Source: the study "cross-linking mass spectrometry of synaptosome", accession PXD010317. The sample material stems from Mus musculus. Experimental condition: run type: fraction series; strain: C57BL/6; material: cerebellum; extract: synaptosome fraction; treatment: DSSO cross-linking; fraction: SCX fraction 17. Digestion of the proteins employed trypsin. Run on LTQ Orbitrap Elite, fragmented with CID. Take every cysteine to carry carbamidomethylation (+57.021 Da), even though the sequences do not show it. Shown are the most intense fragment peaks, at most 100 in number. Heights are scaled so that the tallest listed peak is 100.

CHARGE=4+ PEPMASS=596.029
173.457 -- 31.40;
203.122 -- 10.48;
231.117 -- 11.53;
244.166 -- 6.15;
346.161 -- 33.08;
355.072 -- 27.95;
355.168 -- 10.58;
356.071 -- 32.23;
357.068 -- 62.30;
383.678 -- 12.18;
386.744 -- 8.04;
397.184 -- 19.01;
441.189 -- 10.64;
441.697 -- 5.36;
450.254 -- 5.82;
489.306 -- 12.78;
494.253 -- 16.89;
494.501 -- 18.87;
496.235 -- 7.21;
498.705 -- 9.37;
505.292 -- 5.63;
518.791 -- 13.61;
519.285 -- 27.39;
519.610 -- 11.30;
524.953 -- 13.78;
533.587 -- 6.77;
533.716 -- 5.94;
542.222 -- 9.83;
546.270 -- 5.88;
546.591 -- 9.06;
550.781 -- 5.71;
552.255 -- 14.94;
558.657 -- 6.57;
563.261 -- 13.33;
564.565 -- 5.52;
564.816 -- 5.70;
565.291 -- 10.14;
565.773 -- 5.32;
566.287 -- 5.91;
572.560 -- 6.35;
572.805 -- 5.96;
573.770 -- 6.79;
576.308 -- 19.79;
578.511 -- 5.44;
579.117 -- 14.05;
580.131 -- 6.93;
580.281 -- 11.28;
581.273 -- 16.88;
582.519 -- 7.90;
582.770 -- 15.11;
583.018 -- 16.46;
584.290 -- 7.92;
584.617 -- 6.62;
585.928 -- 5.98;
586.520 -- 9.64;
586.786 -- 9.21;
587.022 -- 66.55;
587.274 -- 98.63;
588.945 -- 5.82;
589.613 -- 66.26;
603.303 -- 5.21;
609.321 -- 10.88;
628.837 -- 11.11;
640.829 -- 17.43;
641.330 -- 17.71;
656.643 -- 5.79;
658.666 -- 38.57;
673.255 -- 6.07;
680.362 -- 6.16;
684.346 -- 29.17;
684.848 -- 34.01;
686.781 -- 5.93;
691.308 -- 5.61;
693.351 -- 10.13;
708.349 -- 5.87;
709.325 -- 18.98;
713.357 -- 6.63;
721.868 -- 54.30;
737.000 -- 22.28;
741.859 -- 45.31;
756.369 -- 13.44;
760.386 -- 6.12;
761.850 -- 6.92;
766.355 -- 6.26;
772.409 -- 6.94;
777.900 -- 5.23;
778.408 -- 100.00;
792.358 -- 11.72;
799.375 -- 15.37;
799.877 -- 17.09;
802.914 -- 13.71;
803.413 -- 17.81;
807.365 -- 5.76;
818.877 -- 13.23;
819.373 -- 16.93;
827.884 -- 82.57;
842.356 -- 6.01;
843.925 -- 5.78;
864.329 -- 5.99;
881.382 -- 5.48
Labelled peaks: 609.32 [y5], 680.36 [y6 +A], 518.79 [y9(2+) +SRL], 576.31 [y10(2+) +N[Deamidated]], 640.83 [y11(2+) +E], 684.35 [y12(2+) +S], 741.86 [y13(2+) +D], 799.38 [y14(2+) +D], 827.88 [y15(2+) +G], 552.26 [y15(3+)], 708.35 [y19(3+)], 673.26 [b12(2+)], 691.31 [b19(3+)], 818.88 [y15-H2O(2+)], 819.37 [y15-NH3(2+)], 397.18 [b3-H2O], 581.27 [b5-H2O], 709.33 [b6-H2O], 355.17 [b6-H2O(2+)], 766.36 [b7-H2O], 383.68 [b7-H2O(2+)], 881.38 [b8-H2O], 441.19 [b8-H2O(2+)], 498.71 [b9-H2O(2+)], 542.22 [b10-H2O(2+)], 842.36 [b15-H2O(2+)], 641.33 [y11(2+) M+1], 684.85 [y12(2+) M+1], 799.88 [y14(2+) M+1]
Rank 1: EERPSQGDDSEN[Deamidated]SRLAAEVYK (high)
PTMs: deamidation on N12
Chemical formula: C97H153N29O41
Monoisotopic mass: 2380.0779 Da
Taxon: Mus musculus
Order taken from the database: R3-Q6, S13-L15, A17-V19, Y20-K21